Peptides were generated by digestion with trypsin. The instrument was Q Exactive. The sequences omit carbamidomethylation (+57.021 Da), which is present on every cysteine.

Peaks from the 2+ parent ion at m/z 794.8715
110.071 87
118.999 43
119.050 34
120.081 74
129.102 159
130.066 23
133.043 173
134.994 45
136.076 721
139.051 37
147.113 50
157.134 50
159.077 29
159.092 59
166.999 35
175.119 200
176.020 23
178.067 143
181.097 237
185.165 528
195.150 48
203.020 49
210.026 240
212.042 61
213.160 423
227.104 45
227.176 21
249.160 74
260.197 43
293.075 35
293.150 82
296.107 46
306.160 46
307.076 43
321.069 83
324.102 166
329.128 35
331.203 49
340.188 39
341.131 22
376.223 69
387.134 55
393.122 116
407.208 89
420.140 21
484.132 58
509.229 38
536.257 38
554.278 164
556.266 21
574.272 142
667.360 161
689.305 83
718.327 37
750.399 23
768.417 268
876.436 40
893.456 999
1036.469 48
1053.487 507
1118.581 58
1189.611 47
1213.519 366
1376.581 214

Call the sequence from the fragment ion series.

Precursor (2+) at m/z 794.8715: neutral mass 1587.728 Da.

y ions in order from the C-terminus, measured from water plus a proton (19.018):
y1 175.119: +156.101 = R
y2 306.160: +131.041 = M
y3 407.208: +101.048 = T
y4 554.278: +147.070 = F
y5 667.360: +113.082 = L/I
y7 893.456: +226.096 = a mass that would fit E + P
y8 1053.487: +160.031 = C(+57.02)
y9 1213.519: +160.032 = C(+57.02)
y10 1376.581: +163.062 = Y
Between the last y ion and the whole peptide (MH+): 212.15 = a mass that would fit L/I + V

The b series goes from the N-terminus, and its starting value is a proton (1.007):
b2 213.160: +212.153 = a mass that would fit L/I + V
b3 376.223: +163.063 = Y
b4 536.257: +160.034 = C(+57.02)

What the steps support is {212.153}YCC{226.096}LFTMR; they leave the rest open. Mass does not tell L from I, so L stands for either.

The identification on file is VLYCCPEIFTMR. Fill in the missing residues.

Gap 212.153 -> VL (212.152)
Gap 226.096 -> PE (226.095)
Calculated mass 1587.725 Da; observed 1587.728 Da.

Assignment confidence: very strong, 99%
Assigned peaks: Imm-F 120.081; Imm-C(cam) 133.043; Imm-Y 136.076; y1 175.119; a2 185.165; b2-H2O 195.150; b2 213.160; internal-PE 227.104; internal-CC-CO 293.075; internal-YC-CO 296.107; y2 306.160; internal-CC 321.069; internal-YC 324.102; internal-PEI 340.188; b3 376.223; internal-CPE 387.134; y3 407.208; internal-YCC 484.132; b4 536.257; y4 554.278; y5 667.360; y7-NH3 876.436; y7 893.456; y8-NH3 1036.469; y8 1053.487; y9 1213.519; y10 1376.581